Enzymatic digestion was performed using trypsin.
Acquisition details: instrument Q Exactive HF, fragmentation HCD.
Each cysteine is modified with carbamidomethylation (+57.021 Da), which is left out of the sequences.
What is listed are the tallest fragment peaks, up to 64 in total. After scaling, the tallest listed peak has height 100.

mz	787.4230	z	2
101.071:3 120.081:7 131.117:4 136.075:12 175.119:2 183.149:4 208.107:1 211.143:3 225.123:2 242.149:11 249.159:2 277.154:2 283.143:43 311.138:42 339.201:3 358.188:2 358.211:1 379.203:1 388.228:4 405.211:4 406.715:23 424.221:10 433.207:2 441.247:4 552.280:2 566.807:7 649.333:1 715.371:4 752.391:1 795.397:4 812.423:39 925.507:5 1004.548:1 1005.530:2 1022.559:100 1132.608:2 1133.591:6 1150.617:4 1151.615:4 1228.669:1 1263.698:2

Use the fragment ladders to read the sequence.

The precursor is at m/z 787.4230, its charge is 2+, and its neutral mass is 1572.831 Da.

Reading from the C-terminal end, the y series starts at water plus a proton (19.018):
y1 175.119: +156.101 = R
y 388.228: +213.109 = a gap, perhaps G + R, or N + V
y 715.371: +327.143 = a gap, not read here
y 812.423: +97.052 = P
y 925.507: +113.084 = L/I
y 1022.559: +97.052 = P
y 1150.617: +128.058 = Q
y 1263.698: +113.081 = L/I
Subtracting the last y ion from MH+: 310.14 = a gap, perhaps F + Y

b series, reading in from the N-terminus, initial value a proton (1.007):
b2 311.138: +310.131 = a gap, perhaps F + Y
b3 424.221: +113.083 = L/I
b4 552.280: +128.059 = Q
b5 649.333: +97.053 = P

These singly charged ions give only part of the sequence: [310.131 Da]LQPLP[327.143 Da][213.109 Da]R. Each L may be isoleucine.

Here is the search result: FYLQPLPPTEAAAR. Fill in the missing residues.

- FY: calculated 310.132, observed 310.131
- PTE: calculated 327.143, observed 327.143
- AAA: calculated 213.111, observed 213.109
Calculated mass 1572.830 Da; observed 1572.831 Da.

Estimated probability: 0.99
Ions assigned: 175.12 = y1; 388.23 = y4; 715.37 = y7; 358.19 = y7^2+; 812.42 = y8; 406.72 = y8^2+; 925.51 = y9; 1022.56 = y10; 1150.62 = y11; 1263.70 = y12; 311.14 = b2; 424.22 = b3; 552.28 = b4; 649.33 = b5; 795.40 = y8-17; 1004.55 = y10-18; 1005.53 = y10-17; 1132.61 = y11-18; 1133.59 = y11-17; 566.81 = y11-18^2+; 283.14 = a2; 183.15 = internal-PL-28; 211.14 = internal-PL; 242.15 = internal-LQ; 249.16 = internal-YL-28; 277.15 = internal-YL; 339.20 = internal-LQP; 405.21 = internal-YLQ; 101.07 = immonium Q; 120.08 = immonium F; 136.08 = immonium Y; 1151.62 = y11 isotope